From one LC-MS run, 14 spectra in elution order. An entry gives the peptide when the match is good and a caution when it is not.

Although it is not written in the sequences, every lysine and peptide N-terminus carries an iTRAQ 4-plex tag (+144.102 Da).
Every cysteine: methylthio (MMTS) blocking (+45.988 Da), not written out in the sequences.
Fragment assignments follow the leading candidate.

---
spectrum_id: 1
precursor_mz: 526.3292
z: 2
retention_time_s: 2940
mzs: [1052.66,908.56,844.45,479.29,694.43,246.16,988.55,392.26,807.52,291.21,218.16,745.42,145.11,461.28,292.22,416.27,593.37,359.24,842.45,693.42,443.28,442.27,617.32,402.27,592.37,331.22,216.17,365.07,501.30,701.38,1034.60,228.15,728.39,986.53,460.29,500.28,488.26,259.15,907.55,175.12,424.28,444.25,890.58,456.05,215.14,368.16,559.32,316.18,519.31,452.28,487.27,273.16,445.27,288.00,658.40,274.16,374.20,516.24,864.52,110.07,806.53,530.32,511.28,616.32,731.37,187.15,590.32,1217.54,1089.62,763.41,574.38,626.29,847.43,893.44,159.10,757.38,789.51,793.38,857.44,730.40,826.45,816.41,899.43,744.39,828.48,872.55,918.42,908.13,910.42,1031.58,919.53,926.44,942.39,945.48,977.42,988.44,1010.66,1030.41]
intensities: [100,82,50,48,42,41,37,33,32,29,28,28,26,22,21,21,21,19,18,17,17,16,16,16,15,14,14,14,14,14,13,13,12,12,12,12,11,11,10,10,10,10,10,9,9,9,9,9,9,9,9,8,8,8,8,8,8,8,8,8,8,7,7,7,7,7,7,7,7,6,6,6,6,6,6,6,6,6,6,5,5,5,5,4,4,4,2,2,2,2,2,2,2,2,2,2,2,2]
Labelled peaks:
| m/z | ion |
|---|---|
| 291.21 | y1 |
| 392.26 | y2 |
| 479.29 | y3 |
| 592.37 | y4 |
| 693.42 | y5 |
| 246.16 | b1 |
| 359.24 | b2 |
| 460.29 | b3 |
| 461.28 | y3-H2O |
| 574.38 | y4-H2O |
| 442.27 | b3-H2O |
| 218.16 | a1 |
Hits: {"TLTLSTK": 0.99}
Modified residues: only the fixed ones
Precursor error: -8.5 ppm

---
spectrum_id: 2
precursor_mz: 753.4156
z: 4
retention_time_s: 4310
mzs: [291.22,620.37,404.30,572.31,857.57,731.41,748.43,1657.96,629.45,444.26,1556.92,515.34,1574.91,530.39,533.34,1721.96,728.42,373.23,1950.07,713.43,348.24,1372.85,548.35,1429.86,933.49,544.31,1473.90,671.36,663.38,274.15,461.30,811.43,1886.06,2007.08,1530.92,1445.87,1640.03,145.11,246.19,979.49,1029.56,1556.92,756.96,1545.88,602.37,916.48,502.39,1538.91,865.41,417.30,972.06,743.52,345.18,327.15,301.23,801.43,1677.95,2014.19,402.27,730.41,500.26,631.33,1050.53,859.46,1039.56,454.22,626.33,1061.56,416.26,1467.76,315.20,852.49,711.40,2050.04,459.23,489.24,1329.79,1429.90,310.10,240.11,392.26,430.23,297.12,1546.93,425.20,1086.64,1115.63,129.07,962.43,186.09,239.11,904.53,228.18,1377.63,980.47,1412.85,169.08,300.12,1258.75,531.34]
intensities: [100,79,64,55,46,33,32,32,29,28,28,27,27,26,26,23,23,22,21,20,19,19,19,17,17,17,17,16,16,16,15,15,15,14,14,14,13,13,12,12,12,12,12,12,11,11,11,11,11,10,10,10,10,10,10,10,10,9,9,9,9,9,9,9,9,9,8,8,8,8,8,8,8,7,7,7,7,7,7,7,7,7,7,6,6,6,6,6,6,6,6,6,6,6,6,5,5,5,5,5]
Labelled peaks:
| m/z | ion |
|---|---|
| 291.22 | y1 |
| 404.30 | y2 |
| 533.34 | y3 |
| 620.37 | y4 |
| 748.43 | y5 |
| 1061.56 | y9 |
| 417.30 | b1 |
| 530.39 | b2 |
| 629.45 | b3 |
| 857.57 | b5 |
| 1372.85 | b8 |
| 1473.90 | b9 |
| 1721.96 | b11 |
| 1950.07 | b13 |
| 2007.08 | b14 |
| 1039.56 | b15²⁺ |
| 602.37 | y4-H2O |
| 730.41 | y5-H2O |
| 731.41 | y5-NH3 |
| 859.46 | y6-NH3 |
| 916.48 | y7-NH3 |
| 1556.92 | b10-H2O |
| 852.49 | b11-H2O²⁺ |
| 502.39 | a2 |
| 186.09 | internal GQ |
| 145.11 | tag ion |
Hits: {"KIVIDKENTTM(ox)IDGAGQQSEIK": 0.99}
Modified residues: oxidation on M11
Precursor error: -5.7 ppm

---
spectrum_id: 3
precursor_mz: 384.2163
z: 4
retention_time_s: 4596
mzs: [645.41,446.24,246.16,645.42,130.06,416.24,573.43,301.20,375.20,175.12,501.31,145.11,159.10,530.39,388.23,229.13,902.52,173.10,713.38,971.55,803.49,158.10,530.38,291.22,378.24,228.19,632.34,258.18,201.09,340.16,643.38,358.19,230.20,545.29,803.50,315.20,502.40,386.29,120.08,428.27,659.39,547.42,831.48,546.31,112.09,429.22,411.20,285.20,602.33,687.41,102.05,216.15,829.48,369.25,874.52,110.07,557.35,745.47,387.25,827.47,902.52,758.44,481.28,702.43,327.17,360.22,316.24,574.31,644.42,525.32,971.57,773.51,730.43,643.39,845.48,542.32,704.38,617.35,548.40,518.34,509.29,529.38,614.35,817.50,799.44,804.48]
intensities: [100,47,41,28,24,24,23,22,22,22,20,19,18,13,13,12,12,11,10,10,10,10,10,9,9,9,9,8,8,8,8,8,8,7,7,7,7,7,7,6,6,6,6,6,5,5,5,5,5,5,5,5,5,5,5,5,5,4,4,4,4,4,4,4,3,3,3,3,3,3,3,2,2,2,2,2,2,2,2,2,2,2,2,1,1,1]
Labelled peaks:
| m/z | ion |
|---|---|
| 175.12 | y1 |
| 246.16 | y2 |
| 375.20 | y3 |
| 446.24 | y4 |
| 545.29 | y5 |
| 632.34 | y6 |
| 530.39 | b2 |
| 645.42 | b3 |
| 831.48 | b4 |
| 902.52 | b5 |
| 229.13 | y2-NH3 |
| 429.22 | y4-NH3 |
| 971.55 | b6-H2O |
| 230.20 | a1 |
| 502.40 | a2 |
| 803.50 | a4 |
| 574.31 | internal KDW |
| 102.05 | imm E |
| 112.09 | imm R-NH3 |
Hits: {"LKDWASVAEAR": 0.99}
Modified residues: only the fixed ones
Precursor error: -12.6 ppm

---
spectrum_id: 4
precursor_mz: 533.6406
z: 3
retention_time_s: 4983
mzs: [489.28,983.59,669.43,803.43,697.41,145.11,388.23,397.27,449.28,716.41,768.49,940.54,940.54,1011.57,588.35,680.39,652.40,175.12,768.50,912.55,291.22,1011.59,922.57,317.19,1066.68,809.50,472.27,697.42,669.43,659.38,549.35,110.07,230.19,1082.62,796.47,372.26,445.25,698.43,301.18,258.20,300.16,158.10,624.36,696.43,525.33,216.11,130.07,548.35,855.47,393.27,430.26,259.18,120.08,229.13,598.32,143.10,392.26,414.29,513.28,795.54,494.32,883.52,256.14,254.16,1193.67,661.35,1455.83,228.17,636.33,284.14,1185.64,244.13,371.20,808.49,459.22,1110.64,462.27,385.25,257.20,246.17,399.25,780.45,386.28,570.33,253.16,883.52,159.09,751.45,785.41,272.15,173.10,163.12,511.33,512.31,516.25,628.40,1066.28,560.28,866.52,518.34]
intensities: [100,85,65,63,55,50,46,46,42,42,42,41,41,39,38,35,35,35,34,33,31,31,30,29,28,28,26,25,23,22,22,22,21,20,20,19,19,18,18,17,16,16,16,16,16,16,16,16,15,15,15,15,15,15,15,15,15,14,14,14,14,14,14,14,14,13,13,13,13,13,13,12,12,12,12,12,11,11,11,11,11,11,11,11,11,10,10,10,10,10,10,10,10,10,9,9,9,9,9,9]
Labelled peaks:
| m/z | ion |
|---|---|
| 175.12 | y1 |
| 317.19 | y3 |
| 388.23 | y4 |
| 489.28 | y5 |
| 588.35 | y6 |
| 659.38 | y7 |
| 716.41 | y8 |
| 803.43 | y9 |
| 1185.64 | y12 |
| 258.20 | b1 |
| 414.29 | b2 |
| 697.42 | b4 |
| 883.52 | b6 |
| 940.54 | b7 |
| 1011.59 | b8 |
| 1110.64 | b9 |
| 158.10 | y1-NH3 |
| 229.13 | y2-NH3 |
| 300.16 | y3-NH3 |
| 371.20 | y4-NH3 |
| 570.33 | y6-H2O |
| 397.27 | b2-NH3 |
| 494.32 | b3-NH3 |
| 680.39 | b4-NH3 |
| 462.27 | b7-NH3²⁺ |
| 1193.67 | b10-H2O |
| 669.43 | a4 |
| 912.55 | a7 |
| 983.59 | a8 |
| 244.13 | internal VSG |
| 159.09 | imm W |
| 145.11 | tag ion |
Hits: {"LRPWVSGAVTAAAR": 0.99}
Modified residues: only the fixed ones
Precursor error: -10.9 ppm

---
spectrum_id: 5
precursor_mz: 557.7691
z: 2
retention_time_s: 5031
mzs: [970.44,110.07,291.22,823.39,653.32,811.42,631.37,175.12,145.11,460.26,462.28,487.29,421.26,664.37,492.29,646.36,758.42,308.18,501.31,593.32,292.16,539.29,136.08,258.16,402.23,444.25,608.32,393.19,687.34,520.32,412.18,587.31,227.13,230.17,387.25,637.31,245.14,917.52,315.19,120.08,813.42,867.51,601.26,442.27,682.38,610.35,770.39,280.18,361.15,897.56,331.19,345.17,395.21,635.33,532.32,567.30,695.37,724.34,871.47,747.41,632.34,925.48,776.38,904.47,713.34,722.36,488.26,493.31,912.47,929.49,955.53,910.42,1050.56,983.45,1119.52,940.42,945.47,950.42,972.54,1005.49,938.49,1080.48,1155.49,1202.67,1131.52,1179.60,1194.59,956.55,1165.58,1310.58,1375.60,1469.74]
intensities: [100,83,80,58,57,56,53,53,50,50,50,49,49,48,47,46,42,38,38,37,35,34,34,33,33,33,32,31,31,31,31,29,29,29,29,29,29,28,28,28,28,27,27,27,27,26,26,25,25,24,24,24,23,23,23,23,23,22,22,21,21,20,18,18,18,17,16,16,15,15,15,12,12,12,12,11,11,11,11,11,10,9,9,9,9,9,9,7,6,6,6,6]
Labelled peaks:
| m/z | ion |
|---|---|
| 175.12 | y1 |
| 393.19 | y3 |
| 823.39 | y7 |
| 462.28 | b3 |
| 593.32 | b4 |
| 722.36 | b5 |
| 331.19 | b2-H2O |
Hits: {"FGLMEMSR": 0.90}
Modified residues: only the fixed ones
Precursor error: -17.6 ppm

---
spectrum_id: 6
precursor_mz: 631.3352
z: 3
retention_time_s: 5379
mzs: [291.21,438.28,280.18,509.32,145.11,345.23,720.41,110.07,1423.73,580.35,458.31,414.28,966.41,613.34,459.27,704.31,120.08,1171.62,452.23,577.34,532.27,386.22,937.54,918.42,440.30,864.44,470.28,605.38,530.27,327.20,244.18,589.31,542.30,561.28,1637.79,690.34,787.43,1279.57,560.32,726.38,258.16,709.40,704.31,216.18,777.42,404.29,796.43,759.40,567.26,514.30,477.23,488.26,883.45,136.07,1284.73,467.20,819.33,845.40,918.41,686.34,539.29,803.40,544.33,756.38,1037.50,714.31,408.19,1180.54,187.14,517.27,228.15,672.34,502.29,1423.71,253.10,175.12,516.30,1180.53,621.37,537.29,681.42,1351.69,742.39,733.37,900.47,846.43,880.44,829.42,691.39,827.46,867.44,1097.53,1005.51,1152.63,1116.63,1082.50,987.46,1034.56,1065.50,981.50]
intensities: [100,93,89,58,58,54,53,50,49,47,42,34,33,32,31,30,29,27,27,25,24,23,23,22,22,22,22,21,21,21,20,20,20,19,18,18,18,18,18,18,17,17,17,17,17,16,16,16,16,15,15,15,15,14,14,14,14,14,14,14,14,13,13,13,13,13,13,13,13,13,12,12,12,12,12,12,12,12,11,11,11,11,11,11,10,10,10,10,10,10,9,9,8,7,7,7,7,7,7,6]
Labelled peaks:
| m/z | ion |
|---|---|
| 175.12 | y1 |
| 516.30 | y4 |
| 613.34 | y5 |
| 827.46 | y7 |
| 345.23 | b2 |
| 459.27 | b3 |
| 560.32 | b4 |
| 787.43 | b6 |
| 709.40 | y6-NH3 |
| 542.30 | b4-H2O |
| 136.07 | imm Y |
Hits: {"TVNTLNYDTLPQVNR": 0.90}
Modified residues: only the fixed ones
Precursor error: -4.4 ppm

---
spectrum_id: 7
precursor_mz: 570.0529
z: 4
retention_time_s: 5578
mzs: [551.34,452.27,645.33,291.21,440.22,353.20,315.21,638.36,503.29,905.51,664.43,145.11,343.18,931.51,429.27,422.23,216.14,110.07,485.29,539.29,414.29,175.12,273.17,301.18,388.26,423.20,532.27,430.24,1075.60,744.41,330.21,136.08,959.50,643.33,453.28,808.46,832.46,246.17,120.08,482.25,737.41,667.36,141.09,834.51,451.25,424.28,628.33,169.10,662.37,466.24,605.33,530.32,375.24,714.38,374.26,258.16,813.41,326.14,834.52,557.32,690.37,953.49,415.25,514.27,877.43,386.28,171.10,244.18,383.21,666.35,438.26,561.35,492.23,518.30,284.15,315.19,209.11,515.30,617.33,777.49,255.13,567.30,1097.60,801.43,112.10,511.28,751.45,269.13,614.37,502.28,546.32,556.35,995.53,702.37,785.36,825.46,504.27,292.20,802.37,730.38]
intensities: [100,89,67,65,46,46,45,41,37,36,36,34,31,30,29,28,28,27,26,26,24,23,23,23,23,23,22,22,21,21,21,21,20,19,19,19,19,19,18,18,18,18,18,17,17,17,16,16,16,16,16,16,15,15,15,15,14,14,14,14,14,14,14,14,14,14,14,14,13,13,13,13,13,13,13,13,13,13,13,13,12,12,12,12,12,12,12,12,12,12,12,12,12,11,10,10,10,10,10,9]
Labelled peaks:
| m/z | ion |
|---|---|
| 291.21 | y1 |
| 567.30 | y3 |
| 284.15 | y3²⁺ |
| 353.20 | b2 |
| 452.27 | b3 |
| 551.34 | b4 |
| 664.43 | b5 |
| 834.52 | b7 |
| 453.28 | b8²⁺ |
| 424.28 | a3 |
| 110.07 | imm H |
| 136.08 | imm Y |
Hits: {"AHVVILGAGTGGMPAAYEM(ox)K": 0.65, "AHVVILGAGTGGM(ox)PAAYEMK": 0.25}
Positional isomers that this scan does not fully resolve.

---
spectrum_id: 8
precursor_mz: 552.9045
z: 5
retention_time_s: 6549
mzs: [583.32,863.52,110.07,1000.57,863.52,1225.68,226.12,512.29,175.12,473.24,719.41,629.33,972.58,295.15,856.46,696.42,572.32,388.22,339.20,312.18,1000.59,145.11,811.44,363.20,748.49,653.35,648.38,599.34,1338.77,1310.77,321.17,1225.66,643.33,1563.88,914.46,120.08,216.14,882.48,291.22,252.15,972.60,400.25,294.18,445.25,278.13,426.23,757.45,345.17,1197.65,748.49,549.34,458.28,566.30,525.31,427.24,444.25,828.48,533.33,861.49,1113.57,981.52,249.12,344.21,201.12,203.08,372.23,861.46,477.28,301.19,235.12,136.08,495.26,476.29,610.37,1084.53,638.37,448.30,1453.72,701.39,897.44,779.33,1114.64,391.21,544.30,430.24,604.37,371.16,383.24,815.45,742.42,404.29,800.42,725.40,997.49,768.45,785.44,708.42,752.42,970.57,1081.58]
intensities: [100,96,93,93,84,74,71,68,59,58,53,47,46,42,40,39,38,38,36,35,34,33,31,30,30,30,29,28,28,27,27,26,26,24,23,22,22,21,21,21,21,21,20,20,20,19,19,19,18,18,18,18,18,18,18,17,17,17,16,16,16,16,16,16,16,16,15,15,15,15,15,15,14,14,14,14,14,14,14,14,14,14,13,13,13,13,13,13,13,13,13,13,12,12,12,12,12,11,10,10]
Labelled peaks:
| m/z | ion |
|---|---|
| 175.12 | y1 |
| 312.18 | y2 |
| 512.29 | y4 |
| 583.32 | y5 |
| 696.42 | y6 |
| 811.44 | y7 |
| 882.48 | y8 |
| 997.49 | y9 |
| 1084.53 | y10 |
| 216.14 | b1 |
| 476.29 | b3 |
| 748.49 | b4 |
| 863.52 | b5 |
| 1000.59 | b6 |
| 1225.68 | b8 |
| 1338.77 | b9 |
| 1563.88 | b11 |
| 295.15 | y2-NH3 |
| 495.26 | y4-NH3 |
| 566.30 | y5-NH3 |
| 448.30 | a3 |
| 972.58 | a6 |
| 339.20 | internal PQL |
| 426.23 | internal PQLS |
| 638.37 | internal LKDH |
| 648.38 | internal FLKD |
| 110.07 | imm H |
| 120.08 | imm F |
| 145.11 | tag ion |
Hits: {"AFLKDHPQLPQLSDADIASIHR": 0.99}
Modified residues: only the fixed ones
Precursor error: -3.7 ppm

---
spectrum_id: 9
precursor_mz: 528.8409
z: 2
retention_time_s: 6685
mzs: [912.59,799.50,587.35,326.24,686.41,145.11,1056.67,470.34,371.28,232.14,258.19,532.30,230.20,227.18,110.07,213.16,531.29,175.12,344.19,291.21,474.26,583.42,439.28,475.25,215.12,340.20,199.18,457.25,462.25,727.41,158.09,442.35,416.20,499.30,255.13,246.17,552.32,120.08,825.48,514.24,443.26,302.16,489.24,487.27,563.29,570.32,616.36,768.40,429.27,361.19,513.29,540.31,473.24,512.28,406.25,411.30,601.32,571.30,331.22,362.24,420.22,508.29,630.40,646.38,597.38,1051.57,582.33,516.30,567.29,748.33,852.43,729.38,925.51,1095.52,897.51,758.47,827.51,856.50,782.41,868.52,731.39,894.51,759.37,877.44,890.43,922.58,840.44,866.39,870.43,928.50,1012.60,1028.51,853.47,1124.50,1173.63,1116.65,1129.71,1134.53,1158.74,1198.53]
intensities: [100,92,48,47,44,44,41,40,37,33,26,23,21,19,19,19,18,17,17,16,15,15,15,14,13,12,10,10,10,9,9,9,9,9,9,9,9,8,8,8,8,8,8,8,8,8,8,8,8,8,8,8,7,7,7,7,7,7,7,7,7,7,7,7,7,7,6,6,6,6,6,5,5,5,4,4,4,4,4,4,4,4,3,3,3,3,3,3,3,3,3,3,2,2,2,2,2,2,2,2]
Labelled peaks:
| m/z | ion |
|---|---|
| 175.12 | y1 |
| 232.14 | y2 |
| 361.19 | y3 |
| 474.26 | y4 |
| 587.35 | y5 |
| 686.41 | y6 |
| 799.50 | y7 |
| 258.19 | b1 |
| 371.28 | b2 |
| 470.34 | b3 |
| 583.42 | b4 |
| 158.09 | y1-NH3 |
| 457.25 | y4-NH3 |
| 570.32 | y5-NH3 |
| 230.20 | a1 |
| 442.35 | a3 |
| 326.24 | internal LVI |
| 145.11 | tag ion |
Hits: {"ILVILEGR": 0.90, "ILVLLEGR": 0.10}
I/L variants: identical fragment masses.
Modified residues: only the fixed ones
Precursor error: -14.4 ppm

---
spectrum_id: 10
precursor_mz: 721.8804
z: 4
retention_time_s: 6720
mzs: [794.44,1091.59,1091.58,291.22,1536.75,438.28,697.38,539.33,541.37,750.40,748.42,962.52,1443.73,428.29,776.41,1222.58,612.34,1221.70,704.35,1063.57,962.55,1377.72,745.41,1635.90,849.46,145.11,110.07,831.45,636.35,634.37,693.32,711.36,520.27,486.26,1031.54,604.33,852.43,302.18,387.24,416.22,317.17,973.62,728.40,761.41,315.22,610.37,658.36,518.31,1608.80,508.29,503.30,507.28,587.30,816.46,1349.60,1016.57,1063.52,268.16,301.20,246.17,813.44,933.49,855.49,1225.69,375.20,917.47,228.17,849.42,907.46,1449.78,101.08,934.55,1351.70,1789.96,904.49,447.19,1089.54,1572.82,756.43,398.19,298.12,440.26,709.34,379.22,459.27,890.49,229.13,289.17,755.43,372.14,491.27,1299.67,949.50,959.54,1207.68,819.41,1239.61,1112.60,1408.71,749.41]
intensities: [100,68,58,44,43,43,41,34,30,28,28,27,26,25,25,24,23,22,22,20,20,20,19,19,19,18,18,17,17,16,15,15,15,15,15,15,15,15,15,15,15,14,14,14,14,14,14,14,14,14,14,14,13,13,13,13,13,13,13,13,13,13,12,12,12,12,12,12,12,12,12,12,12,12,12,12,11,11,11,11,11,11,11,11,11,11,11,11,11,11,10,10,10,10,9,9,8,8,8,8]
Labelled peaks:
| m/z | ion |
|---|---|
| 291.22 | y1 |
| 438.28 | y2 |
| 539.33 | y3 |
| 610.37 | y4 |
| 794.44 | y6 |
| 748.42 | b4 |
| 849.46 | b5 |
| 962.55 | b6 |
| 1091.58 | b7 |
| 704.35 | b10²⁺ |
| 1536.75 | b11 |
| 831.45 | b5-H2O |
| 934.55 | a6 |
| 145.11 | tag ion |
Hits: {"SKEDTLEMQGEVVENLPSATFK": 0.99}
Modified residues: only the fixed ones
Precursor error: +0.8 ppm

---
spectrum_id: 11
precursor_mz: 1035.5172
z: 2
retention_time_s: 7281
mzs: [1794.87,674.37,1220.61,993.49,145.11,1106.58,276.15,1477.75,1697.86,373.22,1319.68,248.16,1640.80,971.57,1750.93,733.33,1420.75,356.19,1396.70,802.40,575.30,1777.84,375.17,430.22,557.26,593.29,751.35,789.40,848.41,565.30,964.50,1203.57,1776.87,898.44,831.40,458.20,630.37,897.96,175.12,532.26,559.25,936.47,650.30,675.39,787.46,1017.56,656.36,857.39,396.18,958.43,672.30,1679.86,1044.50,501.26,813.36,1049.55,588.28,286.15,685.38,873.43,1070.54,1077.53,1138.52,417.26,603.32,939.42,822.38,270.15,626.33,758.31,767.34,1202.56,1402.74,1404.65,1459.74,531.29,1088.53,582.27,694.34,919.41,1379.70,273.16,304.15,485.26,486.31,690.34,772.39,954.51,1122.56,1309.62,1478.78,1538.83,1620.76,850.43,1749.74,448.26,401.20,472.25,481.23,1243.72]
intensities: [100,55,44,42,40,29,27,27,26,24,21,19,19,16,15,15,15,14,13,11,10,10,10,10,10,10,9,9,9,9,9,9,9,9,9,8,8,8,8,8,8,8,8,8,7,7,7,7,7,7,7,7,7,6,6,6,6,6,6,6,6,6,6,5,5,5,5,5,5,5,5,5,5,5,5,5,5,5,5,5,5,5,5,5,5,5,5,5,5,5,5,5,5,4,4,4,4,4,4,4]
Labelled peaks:
| m/z | ion |
|---|---|
| 175.12 | y1 |
| 373.22 | y3 |
| 486.31 | y4 |
| 674.37 | y6 |
| 789.40 | y7 |
| 936.47 | y8 |
| 993.49 | y9 |
| 1106.58 | y10 |
| 1220.61 | y11 |
| 1319.68 | y12 |
| 1420.75 | y13 |
| 1477.75 | y14 |
| 1640.80 | y15 |
| 897.96 | y17²⁺ |
| 276.15 | b1 |
| 430.22 | b3 |
| 593.29 | b4 |
| 650.30 | b5 |
| 751.35 | b6 |
| 850.43 | b7 |
| 1077.53 | b9 |
| 1697.86 | b15 |
| 1794.87 | b16 |
| 356.19 | y3-NH3 |
| 656.36 | y6-H2O |
| 772.39 | y7-NH3 |
| 1203.57 | y11-NH3 |
| 1402.74 | y13-H2O |
| 1459.74 | y14-H2O |
| 1679.86 | y16-H2O |
| 733.33 | b6-H2O |
| 1776.87 | b16-H2O |
| 1777.84 | b16-NH3 |
| 248.16 | a1 |
| 1049.55 | a9 |
Hits: {"MPGYGTVNLGFDSTIPTR": 0.99}
Modified residues: only the fixed ones
Precursor error: -8.5 ppm

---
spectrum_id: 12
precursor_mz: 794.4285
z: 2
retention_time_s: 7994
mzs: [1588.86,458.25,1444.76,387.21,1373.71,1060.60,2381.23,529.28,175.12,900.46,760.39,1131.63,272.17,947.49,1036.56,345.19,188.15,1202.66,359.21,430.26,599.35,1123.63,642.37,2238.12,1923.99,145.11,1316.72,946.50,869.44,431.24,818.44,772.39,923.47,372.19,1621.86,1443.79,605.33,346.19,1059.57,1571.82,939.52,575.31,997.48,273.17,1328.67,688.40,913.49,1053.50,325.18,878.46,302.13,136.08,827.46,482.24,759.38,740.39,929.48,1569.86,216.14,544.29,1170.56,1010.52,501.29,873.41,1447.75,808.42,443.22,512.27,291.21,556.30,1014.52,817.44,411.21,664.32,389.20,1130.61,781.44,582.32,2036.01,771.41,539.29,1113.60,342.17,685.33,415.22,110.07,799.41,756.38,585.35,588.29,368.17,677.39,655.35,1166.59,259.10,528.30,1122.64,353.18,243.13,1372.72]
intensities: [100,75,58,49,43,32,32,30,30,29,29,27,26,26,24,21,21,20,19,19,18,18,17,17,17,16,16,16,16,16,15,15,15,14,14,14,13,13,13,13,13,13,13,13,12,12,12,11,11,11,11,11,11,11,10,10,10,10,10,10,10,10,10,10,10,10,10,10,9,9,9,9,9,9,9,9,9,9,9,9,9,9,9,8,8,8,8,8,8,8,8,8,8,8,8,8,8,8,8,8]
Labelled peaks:
| m/z | ion |
|---|---|
| 175.12 | y1 |
| 688.40 | y6 |
| 817.44 | y7 |
| 946.50 | y8 |
| 1059.57 | y9 |
| 1130.61 | y10 |
| 1372.72 | y13 |
| 216.14 | b1 |
| 273.17 | b2 |
| 387.21 | b3 |
| 458.25 | b4 |
| 529.28 | b5 |
| 642.37 | b6 |
| 771.41 | b7 |
| 900.46 | b8 |
| 929.48 | y8-NH3 |
| 1113.60 | y10-NH3 |
| 512.27 | b5-NH3 |
| 188.15 | a1 |
| 359.21 | a3 |
| 145.11 | tag ion |
Hits: {"AGNAALEEIVMAVR": 0.99}
Modified residues: only the fixed ones
Precursor error: -9.3 ppm

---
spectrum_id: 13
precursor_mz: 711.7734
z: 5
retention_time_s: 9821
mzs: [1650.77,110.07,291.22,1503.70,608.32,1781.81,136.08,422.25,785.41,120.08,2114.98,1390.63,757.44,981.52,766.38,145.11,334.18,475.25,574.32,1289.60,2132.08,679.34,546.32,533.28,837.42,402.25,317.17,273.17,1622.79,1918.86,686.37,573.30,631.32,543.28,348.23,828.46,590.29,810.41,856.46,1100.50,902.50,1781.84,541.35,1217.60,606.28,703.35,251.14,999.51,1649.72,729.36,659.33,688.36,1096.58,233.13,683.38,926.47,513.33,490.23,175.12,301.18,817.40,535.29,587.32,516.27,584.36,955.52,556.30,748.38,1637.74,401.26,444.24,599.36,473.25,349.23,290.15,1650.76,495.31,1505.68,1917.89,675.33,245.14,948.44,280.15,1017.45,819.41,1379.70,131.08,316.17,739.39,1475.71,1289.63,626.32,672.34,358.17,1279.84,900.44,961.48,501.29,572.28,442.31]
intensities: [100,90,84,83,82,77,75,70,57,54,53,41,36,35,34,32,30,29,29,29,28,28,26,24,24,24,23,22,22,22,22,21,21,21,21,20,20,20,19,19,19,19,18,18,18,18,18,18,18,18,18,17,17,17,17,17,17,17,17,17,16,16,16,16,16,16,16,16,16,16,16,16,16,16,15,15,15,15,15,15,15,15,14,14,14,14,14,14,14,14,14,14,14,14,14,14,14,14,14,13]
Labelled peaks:
| m/z | ion |
|---|---|
| 291.22 | y1 |
| 422.25 | y2 |
| 608.32 | y4 |
| 766.38 | y6 |
| 837.42 | y7 |
| 273.17 | b1 |
| 475.25 | b3 |
| 574.32 | b4 |
| 703.35 | b5 |
| 1289.60 | b10 |
| 1390.63 | b11 |
| 1503.70 | b12 |
| 1650.77 | b13 |
| 1781.84 | b14 |
| 1918.86 | b15 |
| 533.28 | y3-H2O |
| 748.38 | y6-H2O |
| 819.41 | y7-H2O |
| 556.30 | b4-H2O |
| 1100.50 | b8-NH3 |
| 2114.98 | b17-H2O |
| 1622.79 | a13 |
| 110.07 | imm H |
| 120.08 | imm F |
| 136.08 | imm Y |
| 145.11 | tag ion |
Hits: {"QMAVEEERGDTLFMHLTLVPYLASAGEMK": 0.90}
Modified residues: only the fixed ones
Precursor error: +12.5 ppm

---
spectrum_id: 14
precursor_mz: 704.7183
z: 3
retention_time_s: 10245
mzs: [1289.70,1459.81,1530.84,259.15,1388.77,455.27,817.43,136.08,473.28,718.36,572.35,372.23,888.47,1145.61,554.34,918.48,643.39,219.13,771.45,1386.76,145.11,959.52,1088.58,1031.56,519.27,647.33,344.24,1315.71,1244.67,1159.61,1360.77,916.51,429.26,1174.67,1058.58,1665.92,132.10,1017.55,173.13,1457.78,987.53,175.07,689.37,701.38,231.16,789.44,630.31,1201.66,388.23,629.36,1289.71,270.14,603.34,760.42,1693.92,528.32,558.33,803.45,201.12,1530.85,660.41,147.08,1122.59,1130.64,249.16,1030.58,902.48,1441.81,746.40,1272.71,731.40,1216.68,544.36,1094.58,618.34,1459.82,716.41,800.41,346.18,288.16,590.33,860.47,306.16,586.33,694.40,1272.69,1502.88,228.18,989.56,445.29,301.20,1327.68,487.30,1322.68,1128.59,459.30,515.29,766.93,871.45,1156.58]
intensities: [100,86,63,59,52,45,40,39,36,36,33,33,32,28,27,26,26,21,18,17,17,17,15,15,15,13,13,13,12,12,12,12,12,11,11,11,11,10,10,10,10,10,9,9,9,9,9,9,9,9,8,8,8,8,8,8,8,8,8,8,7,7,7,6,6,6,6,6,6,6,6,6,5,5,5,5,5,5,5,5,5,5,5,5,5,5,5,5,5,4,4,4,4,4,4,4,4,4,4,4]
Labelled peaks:
| m/z | ion |
|---|---|
| 132.10 | y1 |
| 219.13 | y2 |
| 259.15 | b1 |
| 372.23 | b2 |
| 473.28 | b3 |
| 572.35 | b4 |
| 643.39 | b5 |
| 771.45 | b6 |
| 902.48 | b7 |
| 1174.67 | b8 |
| 1289.71 | b9 |
| 1388.77 | b10 |
| 1459.82 | b11 |
| 1530.85 | b12 |
| 1693.92 | b13 |
| 201.12 | y2-H2O |
| 288.16 | y3-H2O |
| 455.27 | b3-H2O |
| 554.34 | b4-H2O |
| 1272.69 | b9-NH3 |
| 1441.81 | b11-H2O |
| 231.16 | a1 |
| 344.24 | a2 |
| 445.29 | a3 |
| 544.36 | a4 |
| 1665.92 | a13 |
| 487.30 | internal KDV |
| 519.27 | internal MKD |
| 558.33 | internal KDVA |
| 618.34 | internal MKDV |
| 647.33 | internal QMKD |
| 136.08 | imm Y |
| 145.11 | tag ion |
Hits: {"NITVAQMKDVAAYLSSL": 0.99}
Modified residues: only the fixed ones
Precursor error: -9.9 ppm

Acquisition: Sample origin: Acidithiobacillus ferrooxidans ATCC 53993. Cells washed, sonicated; proteins precipitated, reduced (TCEP), alkylated (MMTS), trypsin-digested, iTRAQ 4-plex labelled (114 control, 115 adapted 100 mM CdSO4, 116 75 mM CdSO4 shock), pooled; nanoLC C18 250 min gradient, TripleTOF 5600 IDA. Recorded for this sample: strain: ATCC 53993; material: cells; itraq mix: control (114), adapted to 100 mM CdSO4 (115), 60 min shock in 75 mM CdSO4 (116). Protein cleavage by trypsin. The peptides were measured on TripleTOF 5600.